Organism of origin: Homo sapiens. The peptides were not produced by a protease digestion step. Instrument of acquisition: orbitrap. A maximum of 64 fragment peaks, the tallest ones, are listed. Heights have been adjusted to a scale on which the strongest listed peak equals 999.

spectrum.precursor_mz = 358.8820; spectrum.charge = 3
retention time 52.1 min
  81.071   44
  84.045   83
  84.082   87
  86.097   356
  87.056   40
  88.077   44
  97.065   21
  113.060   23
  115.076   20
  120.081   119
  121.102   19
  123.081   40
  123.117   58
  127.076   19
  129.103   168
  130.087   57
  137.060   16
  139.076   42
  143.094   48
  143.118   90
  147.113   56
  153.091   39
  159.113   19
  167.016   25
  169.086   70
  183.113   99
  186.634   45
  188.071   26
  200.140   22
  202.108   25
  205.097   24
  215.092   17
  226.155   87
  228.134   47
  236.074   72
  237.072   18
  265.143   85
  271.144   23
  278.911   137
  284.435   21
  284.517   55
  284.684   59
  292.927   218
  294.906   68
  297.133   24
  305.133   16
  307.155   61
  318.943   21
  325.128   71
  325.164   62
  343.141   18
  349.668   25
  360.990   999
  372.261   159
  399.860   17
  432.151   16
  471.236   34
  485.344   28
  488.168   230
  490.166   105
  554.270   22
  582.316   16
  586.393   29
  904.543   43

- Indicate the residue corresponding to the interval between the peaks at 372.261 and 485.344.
  Difference 113.083, in line with leucine or isoleucine (L/I) (residue mass 113.084).

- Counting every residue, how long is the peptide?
  It has 9 residues.

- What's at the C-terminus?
  Lysine, written K.

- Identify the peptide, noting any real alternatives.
  1) QVNFTLPKK 0.99

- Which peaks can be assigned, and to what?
  147.113 y1, 372.261 y3, 186.634 y3++, 485.344 y4, 586.393 y5, 228.134 b2, 129.103 y1-H2O, 130.087 y1-NH3, 471.236 b4-H2O, 200.140 a2, 84.045 immonium Q-NH3, 84.082 immonium K-NH3, 86.097 immonium L/I, 87.056 immonium N, 120.081 immonium F